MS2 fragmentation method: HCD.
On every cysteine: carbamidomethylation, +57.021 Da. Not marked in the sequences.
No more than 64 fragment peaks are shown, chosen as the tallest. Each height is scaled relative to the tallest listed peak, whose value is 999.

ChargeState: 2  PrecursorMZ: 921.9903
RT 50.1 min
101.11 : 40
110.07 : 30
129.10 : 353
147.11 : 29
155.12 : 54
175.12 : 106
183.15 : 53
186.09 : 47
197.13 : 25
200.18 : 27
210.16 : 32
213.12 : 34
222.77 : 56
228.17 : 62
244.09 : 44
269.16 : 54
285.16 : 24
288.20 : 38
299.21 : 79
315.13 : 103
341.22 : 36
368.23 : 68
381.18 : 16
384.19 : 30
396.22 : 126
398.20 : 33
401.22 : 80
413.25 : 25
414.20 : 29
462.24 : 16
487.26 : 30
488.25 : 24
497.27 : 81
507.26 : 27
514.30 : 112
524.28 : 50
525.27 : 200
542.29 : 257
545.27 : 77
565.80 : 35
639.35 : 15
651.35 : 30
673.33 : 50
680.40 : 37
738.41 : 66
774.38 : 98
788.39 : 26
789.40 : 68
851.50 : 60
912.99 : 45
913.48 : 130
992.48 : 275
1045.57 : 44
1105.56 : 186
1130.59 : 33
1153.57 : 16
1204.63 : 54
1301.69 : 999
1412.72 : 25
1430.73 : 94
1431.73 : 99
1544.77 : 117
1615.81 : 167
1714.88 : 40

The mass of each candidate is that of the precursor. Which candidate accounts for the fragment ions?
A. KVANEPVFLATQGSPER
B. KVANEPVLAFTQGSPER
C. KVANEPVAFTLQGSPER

Answer: B
Matched b and y fragment ions: 20 for A, 22 for B and 19 for C.

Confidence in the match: near certain, 99%
Ions assigned: 101.11 is a1, 175.12 is y1, 186.09 is int AN, 197.13 is int PV, 200.18 is a2, 210.16 is b2-H2O, 228.17 is b2, 244.09 is int NE, 285.16 is int VAN, 299.21 is b3, 315.13 is int ANE, 384.19 is y3-NH3, 396.22 is b4-NH3, 401.22 is y3, 413.25 is b4, 414.20 is int VANE, 488.25 is y4, 514.30 is a5, 524.28 is b5-H2O, 525.27 is b5-NH3, 542.29 is b5, 545.27 is y5, 639.35 is b6, 651.35 is y12^2, 673.33 is y6, 738.41 is b7, 774.38 is y7, 851.50 is b8, 912.99 is precursor-H2O^2, 913.48 is precursor-NH3^2, 992.48 is y9, 1105.56 is y10, 1204.63 is y11, 1301.69 is y12, 1412.72 is y13-H2O, 1430.73 is y13, 1431.73 is y13 13C, 1544.77 is y14, 1615.81 is y15, 1714.88 is y16